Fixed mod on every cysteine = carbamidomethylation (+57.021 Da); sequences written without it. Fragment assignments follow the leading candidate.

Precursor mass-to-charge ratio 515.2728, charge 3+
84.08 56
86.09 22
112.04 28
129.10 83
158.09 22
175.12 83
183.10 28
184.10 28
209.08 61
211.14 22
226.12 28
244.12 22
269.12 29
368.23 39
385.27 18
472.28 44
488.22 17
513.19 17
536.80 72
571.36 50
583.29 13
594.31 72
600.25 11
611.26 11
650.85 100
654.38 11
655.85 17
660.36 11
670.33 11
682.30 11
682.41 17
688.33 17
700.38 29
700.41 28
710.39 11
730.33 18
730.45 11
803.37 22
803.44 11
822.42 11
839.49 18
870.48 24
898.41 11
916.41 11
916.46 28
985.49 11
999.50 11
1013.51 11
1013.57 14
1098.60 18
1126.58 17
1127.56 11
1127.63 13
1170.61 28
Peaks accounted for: [(175.12, "y1 +R"), (472.28, "y4 +SPL"), (571.36, "y5 +V"), (700.41, "y6 +E"), (536.80, "y9++ +SER"), (594.31, "y10++ +D"), (650.85, "y11++ +L"), (244.12, "b2 +DK"), (688.33, "b6"), (368.23, "y3-NH3"), (839.49, "y7-NH3"), (1170.61, "y10-NH3"), (226.12, "b2-H2O")]
Assignment: DKLDSEREVSPLR, 99%
Mods: none
Chemical formula: C64H110N20O24
Precursor mass error: -2.3 ppm
Bonds covered: 8 of 12
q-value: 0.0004
From protein: Cytidylate kinase (cmk, P38493)
Organism: Bacillus subtilis
Order not fixed by the main ion series: D1-K2, S5-E6, S10-L12

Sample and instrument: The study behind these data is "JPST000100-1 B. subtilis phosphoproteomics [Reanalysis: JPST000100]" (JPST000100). The sample originates from Bacillus subtilis. Sample details: extract: phosphopeptide enrichment. The protease used was trypsin. Spectrometer: TripleTOF 5600.